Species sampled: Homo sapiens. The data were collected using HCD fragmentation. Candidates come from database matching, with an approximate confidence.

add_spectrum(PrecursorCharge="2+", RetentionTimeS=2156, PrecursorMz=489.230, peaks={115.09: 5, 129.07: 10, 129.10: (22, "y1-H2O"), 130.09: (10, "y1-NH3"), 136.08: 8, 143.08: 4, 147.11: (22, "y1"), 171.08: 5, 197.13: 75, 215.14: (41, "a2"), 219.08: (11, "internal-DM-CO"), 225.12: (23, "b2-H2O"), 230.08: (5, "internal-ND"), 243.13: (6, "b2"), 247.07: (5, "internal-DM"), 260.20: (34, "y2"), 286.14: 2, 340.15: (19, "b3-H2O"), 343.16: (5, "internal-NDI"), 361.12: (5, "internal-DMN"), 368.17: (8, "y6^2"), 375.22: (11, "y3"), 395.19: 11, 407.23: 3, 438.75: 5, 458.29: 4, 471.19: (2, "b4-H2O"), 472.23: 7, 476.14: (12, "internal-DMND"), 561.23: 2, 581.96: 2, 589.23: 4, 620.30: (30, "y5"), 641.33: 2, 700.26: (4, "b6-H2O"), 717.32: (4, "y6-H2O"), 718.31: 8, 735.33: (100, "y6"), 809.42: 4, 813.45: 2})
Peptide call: EIDMNDIK
Match confidence: 99%
Intensity explained: 70%
Backbone bonds with an ion: 5 of 7
Protein: Annexin A1 (ANXA1, P04083)
Residues: 305-312
Organism: Homo sapiens
Residues whose order the peaks leave open: E1-I2, M4-N5